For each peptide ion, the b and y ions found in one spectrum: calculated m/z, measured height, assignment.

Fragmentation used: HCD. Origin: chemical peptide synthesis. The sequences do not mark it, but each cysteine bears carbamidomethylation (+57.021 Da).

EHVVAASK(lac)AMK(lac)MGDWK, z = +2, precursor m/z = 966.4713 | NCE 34
> 1665.834,5 = y(14)
> 1566.766,18 = y(13)
> 1467.697,17 = y(12)
> 1396.660,16 = y(11)
> 1325.623,15 = y(10)
> 1238.591,9 = y(9)
> 1038.475,12 = y(8)
> 836.397,14 = y(6)
> 636.281,17 = y(5)
> 607.320,8 = b(6)
> 536.283,11 = b(5)
> 505.241,11 = y(4)
> 465.246,13 = b(4)
> 366.177,80 = b(3)
> 333.192,21 = y(2)
> 267.109,100 = b(2)
> 147.113,12 = y(1)

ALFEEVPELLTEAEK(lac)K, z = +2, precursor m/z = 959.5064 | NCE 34
> 1457.773,5 = y(12)
> 1328.731,14 = y(11)
> 1229.662,100 = y(10)
> 1132.610,4 = y(9)
> 1028.530,7 = b(9)
> 1003.567,8 = y(8)
> 890.483,9 = y(7)
> 777.399,24 = y(6)
> 676.351,11 = y(5)
> 615.335,6 = y(10)++
> 590.282,13 = b(5)
> 547.309,17 = y(4)
> 476.271,7 = y(3)
> 461.239,15 = b(4)
> 347.229,14 = y(2)
> 332.197,14 = b(3)
> 185.128,19 = b(2)
> 147.113,13 = y(1)

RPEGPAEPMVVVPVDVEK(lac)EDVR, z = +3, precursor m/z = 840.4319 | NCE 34
> 1455.769,3 = y(12)
> 1356.701,7 = y(11)
> 1262.656,20 = b(12)
> 1257.632,100 = y(10)
> 1163.588,23 = b(11)
> 1160.579,11 = y(9)
> 1064.519,36 = b(10)
> 1061.511,22 = y(8)
> 965.451,43 = b(9)
> 946.484,14 = y(7)
> 847.416,10 = y(6)
> 737.358,26 = b(7)
> 718.373,8 = y(5)
> 629.320,9 = y(10)++
> 608.315,3 = b(6)
> 582.298,5 = b(11)++
> 532.763,20 = b(10)++
> 518.257,4 = y(4)
> 483.229,14 = b(9)++
> 417.709,26 = b(8)++
> 389.214,2 = y(3)
> 383.204,2 = b(3)
> 369.182,4 = b(7)++
> 274.187,26 = y(2)
> 175.119,17 = y(1)

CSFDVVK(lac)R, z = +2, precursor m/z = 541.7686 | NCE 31
> 922.499,41 = y(7)
> 835.467,100 = y(6)
> 708.302,1 = b(6)
> 688.399,76 = y(5)
> 609.234,1 = b(5)
> 573.372,56 = y(4)
> 474.303,57 = y(3)
> 375.235,27 = y(2)
> 344.703,1 = y(5)++
> 175.119,80 = y(1)

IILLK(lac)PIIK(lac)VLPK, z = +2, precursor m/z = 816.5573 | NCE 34
> 1405.939,9 = y(11)
> 1292.855,6 = y(10)
> 1179.771,16 = y(9)
> 979.655,100 = y(8)
> 882.602,5 = y(7)
> 769.518,10 = y(6)
> 656.434,5 = y(5)
> 590.389,5 = y(9)++
> 490.331,6 = y(8)++
> 456.318,6 = y(4)
> 453.344,8 = b(4)
> 357.250,5 = y(3)
> 340.259,41 = b(3)
> 244.166,14 = y(2)
> 227.175,65 = b(2)
> 147.113,17 = y(1)

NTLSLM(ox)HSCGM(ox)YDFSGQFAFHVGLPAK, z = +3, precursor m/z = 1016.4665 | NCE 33
> 1271.690,26 = y(12)
> 1086.609,29 = y(10)
> 868.504,27 = y(8)
> 721.436,44 = y(7)
> 485.308,47 = y(5)
> 315.203,100 = y(3)
> 218.150,18 = y(2)
> 216.098,75 = b(2)
> 147.113,52 = y(1)

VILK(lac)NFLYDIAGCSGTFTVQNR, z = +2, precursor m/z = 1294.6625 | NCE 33
> 1226.558,45 = y(11)
> 1178.646,13 = b(9)
> 1009.506,81 = y(9)
> 922.474,61 = y(8)
> 900.555,13 = b(7)
> 865.453,18 = y(7)
> 787.471,52 = b(6)
> 764.405,37 = y(6)
> 640.403,19 = b(5)
> 617.337,64 = y(5)
> 526.360,36 = b(4)
> 516.289,46 = y(4)
> 417.220,100 = y(3)
> 326.244,23 = b(3)
> 289.162,30 = y(2)
> 213.160,89 = b(2)
> 175.119,38 = y(1)

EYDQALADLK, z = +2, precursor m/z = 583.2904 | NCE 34
> 1036.531,8 = y(9)
> 873.468,75 = y(8)
> 758.441,18 = y(7)
> 630.382,89 = y(6)
> 559.345,74 = y(5)
> 446.261,82 = y(4)
> 375.224,49 = y(3)
> 293.113,7 = b(2)
> 260.197,100 = y(2)
> 147.113,59 = y(1)

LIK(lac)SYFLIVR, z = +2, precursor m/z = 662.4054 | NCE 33
> 1210.719,4 = y(9)
> 1097.635,100 = y(8)
> 897.519,100 = y(7)
> 824.455,2 = b(6)
> 810.487,32 = y(6)
> 647.424,19 = y(5)
> 549.321,6 = y(8)++
> 514.324,1 = b(4)
> 500.355,9 = y(4)
> 427.292,11 = b(3)
> 387.271,8 = y(3)
> 274.187,8 = y(2)
> 227.175,10 = b(2)
> 175.119,14 = y(1)